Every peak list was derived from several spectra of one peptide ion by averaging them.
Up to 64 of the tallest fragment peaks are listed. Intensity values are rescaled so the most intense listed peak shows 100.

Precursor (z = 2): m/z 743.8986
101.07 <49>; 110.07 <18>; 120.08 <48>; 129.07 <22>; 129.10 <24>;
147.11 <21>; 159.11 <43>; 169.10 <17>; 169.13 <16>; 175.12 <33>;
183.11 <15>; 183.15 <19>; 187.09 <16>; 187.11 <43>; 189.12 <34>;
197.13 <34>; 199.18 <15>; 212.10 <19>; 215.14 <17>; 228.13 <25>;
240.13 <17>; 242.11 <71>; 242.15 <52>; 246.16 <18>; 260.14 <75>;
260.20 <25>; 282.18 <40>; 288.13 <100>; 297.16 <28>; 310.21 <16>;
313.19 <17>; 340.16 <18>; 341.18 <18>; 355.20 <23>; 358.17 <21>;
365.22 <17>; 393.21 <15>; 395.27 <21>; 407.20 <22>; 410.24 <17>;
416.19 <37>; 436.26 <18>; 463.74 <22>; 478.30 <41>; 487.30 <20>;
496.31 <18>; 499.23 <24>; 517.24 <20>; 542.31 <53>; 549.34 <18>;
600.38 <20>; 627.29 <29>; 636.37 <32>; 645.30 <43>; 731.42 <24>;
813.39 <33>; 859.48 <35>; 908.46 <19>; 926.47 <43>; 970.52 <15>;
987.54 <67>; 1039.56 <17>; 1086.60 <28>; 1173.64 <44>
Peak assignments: 288.13 -> b2, 260.14 -> a2, 101.07 -> imm(Q), 926.47 -> b8, 645.30 -> b5, 282.18 -> PAL internal, 416.19 -> b3, 189.12 -> y2, 813.39 -> b7, 627.29 -> b5-H2O, 297.16 -> QPA internal, 499.23 -> b4-H2O, 395.27 -> PALL internal, 358.17 -> QTQ internal, 517.24 -> b4, 908.46 -> b8-H2O, 496.31 -> PALLT internal, 340.16 -> QTQ-H2O internal, 410.24 -> QPAL internal, 1039.56 -> b9
Sequence: TWQTQPALLTASVA (confidence 99%)
Chemical formula: C67H107N17O21
Monoisotopic mass: 1485.7827 Da
Share of listed intensity explained: 36%
Cleavages seen: 8 of 13
Protein match: Malonyl CoA-acyl carrier protein transacylase (fabD, P0AAI9)
Protein's organism: Escherichia coli

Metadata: The sample was prepared from Escherichia coli. Fragmentation technique: HCD.